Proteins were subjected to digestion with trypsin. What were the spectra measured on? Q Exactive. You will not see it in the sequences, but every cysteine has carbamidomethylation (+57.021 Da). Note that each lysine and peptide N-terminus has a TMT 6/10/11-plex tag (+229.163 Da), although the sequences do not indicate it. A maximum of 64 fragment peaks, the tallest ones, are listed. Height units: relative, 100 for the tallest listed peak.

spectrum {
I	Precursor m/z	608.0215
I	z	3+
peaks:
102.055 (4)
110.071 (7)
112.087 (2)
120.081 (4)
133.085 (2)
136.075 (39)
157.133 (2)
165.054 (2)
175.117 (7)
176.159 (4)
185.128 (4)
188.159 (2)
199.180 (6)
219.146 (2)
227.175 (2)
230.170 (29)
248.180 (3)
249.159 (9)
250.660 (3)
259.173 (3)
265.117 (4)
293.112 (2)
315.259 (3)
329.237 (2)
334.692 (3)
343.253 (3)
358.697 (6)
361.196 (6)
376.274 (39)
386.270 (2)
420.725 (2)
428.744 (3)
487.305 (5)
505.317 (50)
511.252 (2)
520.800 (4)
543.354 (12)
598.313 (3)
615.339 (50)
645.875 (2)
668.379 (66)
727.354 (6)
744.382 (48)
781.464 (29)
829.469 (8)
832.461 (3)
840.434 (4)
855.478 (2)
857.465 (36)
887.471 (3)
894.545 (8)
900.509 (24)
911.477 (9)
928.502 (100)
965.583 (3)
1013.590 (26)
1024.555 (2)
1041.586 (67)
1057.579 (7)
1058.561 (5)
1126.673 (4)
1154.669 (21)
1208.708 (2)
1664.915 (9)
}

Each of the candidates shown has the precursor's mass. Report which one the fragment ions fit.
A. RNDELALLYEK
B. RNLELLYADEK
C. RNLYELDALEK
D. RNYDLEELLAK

A, RNDELALLYEK. Matched b and y ions by option: 15 for A, 4 for B, 4 for C and 3 for D.

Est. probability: 99%
Interpreted peaks: 102.055 -> Imm-E; 112.087 -> Imm-R-NH3; 136.075 -> Imm-Y; 157.133 -> internal LA-CO; 185.128 -> internal LA; 199.180 -> internal LL-CO; 227.175 -> internal LL; 230.170 -> whole tag; 250.660 -> b2 2+; 265.117 -> internal YE-CO; 293.112 -> internal YE; 334.692 -> y3 2+; 376.274 -> y1; 386.270 -> b1; 420.725 -> b5-NH3 2+; 487.305 -> y2-H2O; 505.317 -> y2; 598.313 -> b3-NH3; 615.339 -> b3; 668.379 -> y3; 727.354 -> b4-NH3; 744.382 -> b4; 781.464 -> y4; 829.469 -> a5; 840.434 -> b5-NH3; 857.465 -> b5; 894.545 -> y5; 900.509 -> a6; 911.477 -> b6-NH3; 928.502 -> b6; 965.583 -> y6; 1013.590 -> a7; 1024.555 -> b7-NH3; 1041.586 -> b7; 1126.673 -> a8; 1154.669 -> b8